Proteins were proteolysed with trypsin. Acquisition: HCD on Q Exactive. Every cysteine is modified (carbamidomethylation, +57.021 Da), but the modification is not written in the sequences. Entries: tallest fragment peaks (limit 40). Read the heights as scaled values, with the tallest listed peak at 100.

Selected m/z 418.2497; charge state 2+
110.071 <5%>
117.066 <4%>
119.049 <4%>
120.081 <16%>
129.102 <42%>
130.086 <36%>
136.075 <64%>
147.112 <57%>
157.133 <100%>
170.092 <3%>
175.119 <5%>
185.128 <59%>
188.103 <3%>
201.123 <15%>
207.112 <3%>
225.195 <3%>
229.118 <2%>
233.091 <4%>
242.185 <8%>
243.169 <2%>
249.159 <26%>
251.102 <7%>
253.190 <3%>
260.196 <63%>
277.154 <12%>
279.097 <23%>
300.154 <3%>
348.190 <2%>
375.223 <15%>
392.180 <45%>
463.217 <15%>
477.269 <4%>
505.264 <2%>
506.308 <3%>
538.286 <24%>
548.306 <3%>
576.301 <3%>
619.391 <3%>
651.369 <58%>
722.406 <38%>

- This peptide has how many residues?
  Residue count: 7.

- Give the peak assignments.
  147.112: y1
260.196: y2
375.223: y3
538.286: y4
651.369: y5
722.406: y6
185.128: b2
576.301: b5
129.102: y1-H2O
130.086: y1-NH3
242.185: y2-H2O
243.169: y2-NH3
157.133: a2
548.306: a5
201.123: DI-CO internal
229.118: DI internal
249.159: LY-CO internal
251.102: YD-CO internal
277.154: LY internal
279.097: YD internal
348.190: ALY internal
392.180: LYD internal
463.217: ALYD internal
505.264: LYDI internal
136.075: imm(Y)

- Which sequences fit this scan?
  LALYDIK
Match confidence: 0.99

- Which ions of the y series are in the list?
  y1, y2, y3, y4, y5 and y6.

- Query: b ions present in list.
  b2 and b5.